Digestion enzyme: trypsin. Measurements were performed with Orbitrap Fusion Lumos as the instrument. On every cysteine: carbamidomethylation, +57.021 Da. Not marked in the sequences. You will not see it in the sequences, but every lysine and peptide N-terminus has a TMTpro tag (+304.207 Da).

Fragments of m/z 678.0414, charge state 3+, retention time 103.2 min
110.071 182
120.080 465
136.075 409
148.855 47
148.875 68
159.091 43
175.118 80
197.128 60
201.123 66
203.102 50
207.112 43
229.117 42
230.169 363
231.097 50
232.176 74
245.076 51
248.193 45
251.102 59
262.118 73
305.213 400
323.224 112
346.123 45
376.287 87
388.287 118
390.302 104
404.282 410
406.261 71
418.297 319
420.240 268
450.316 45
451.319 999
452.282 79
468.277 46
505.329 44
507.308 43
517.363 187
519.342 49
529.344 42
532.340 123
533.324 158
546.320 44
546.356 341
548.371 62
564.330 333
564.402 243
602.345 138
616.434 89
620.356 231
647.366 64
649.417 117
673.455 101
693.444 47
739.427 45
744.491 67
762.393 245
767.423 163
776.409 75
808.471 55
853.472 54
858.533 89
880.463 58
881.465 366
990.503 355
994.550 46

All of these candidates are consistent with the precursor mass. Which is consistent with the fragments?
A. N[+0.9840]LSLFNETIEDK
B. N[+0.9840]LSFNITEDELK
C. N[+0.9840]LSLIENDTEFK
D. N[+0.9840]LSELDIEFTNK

B fits best. For the b and y ions, the match counts are 6 for A, 10 for B, 4 for C and 4 for D.

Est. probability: 99%
Annotation:
* 451.319 = y1
* 564.402 = y2
* 693.444 = y3
* 808.471 = y4
* 420.240 = b1
* 533.324 = b2
* 620.356 = b3
* 767.423 = b4
* 881.465 = b5
* 994.550 = b6
* 602.345 = b3-H2O
* 505.329 = a2
* 739.427 = a4
* 853.472 = a5
* 346.123 = TED internal
* 120.080 = F immonium
* 305.213 = cleaved tag